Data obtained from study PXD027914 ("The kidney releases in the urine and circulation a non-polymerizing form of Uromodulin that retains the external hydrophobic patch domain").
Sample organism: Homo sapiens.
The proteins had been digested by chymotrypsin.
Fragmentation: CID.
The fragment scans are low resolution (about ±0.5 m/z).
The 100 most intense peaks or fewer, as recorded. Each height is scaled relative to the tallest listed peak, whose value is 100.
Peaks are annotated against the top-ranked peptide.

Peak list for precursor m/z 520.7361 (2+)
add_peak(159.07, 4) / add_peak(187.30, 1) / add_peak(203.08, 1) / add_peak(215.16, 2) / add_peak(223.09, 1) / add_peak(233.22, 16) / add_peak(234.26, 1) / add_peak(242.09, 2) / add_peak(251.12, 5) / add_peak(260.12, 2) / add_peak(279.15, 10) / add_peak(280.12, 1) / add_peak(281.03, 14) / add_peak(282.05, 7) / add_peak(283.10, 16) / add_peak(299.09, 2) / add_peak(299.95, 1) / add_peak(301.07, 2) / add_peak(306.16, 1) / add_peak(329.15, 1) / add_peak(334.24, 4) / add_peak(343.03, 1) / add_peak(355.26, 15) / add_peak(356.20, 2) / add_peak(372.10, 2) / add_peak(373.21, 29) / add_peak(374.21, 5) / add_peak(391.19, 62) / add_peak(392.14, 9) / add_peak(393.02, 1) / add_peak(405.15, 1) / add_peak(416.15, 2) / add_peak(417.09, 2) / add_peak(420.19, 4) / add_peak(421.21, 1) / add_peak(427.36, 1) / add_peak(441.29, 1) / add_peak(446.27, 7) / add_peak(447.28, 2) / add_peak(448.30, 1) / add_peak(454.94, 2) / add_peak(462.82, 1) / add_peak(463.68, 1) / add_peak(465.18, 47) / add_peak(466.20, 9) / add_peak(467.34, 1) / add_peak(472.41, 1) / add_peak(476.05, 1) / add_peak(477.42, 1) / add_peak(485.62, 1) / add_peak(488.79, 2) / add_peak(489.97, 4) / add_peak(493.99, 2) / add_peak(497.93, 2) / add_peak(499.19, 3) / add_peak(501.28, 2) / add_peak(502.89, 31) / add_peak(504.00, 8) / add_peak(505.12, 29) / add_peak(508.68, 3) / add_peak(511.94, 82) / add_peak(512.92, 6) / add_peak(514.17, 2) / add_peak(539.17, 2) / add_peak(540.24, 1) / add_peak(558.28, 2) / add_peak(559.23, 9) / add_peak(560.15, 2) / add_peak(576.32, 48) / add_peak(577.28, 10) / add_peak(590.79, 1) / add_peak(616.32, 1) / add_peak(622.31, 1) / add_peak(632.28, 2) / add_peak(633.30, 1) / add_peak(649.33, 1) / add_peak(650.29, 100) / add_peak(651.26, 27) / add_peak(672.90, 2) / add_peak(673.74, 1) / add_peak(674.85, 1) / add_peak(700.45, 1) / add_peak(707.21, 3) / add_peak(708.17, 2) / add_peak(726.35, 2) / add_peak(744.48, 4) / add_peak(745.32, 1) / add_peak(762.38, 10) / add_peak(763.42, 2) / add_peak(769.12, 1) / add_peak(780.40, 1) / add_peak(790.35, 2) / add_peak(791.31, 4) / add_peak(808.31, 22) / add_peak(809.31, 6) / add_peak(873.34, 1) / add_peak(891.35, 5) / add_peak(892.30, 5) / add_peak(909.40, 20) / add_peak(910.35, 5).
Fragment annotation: y2+ +TL = 233.22, y3+ +T = 334.24, y4+ +G = 391.19, y6+ +GQ = 576.32, y7+ +W = 762.38, b2+ +DY = 279.15, b3+ +W = 465.18, b5+ +GQ = 650.29, b6+ +G = 707.21, b7+ +T = 808.31, b8+ +T = 909.40, y4-H2O+ = 373.21, y6-NH3+ = 559.23, y7-H2O+ = 744.48, b5-H2O+ = 632.28, b7-H2O+ = 790.35, b7-NH3+ = 791.31, b8-H2O+ = 891.35, b8-NH3+ = 892.30, a2+ = 251.12, precursor-H2O++ = 511.94, imm(W) = 159.07, y4-H2O+ iso1 = 374.21, y4+ iso1 = 392.14, b3+ iso1 = 466.20, y6-NH3+ iso1 = 560.15, y6+ iso1 = 577.28, b5+ iso1 = 651.26, b6+ iso1 = 708.17, y7-H2O+ iso1 = 745.32, y7+ iso1 = 763.42, b7+ iso1 = 809.31, b8+ iso1 = 910.35
Best candidate: DYWGQGTTL
Estimated confidence: confident
Competing matches: none found
Modifications: none
Molecular formula: C47H65N11O16
Share of listed intensity explained: 72%
Bond coverage: 6 of 8
Observed mass: 1039.458 Da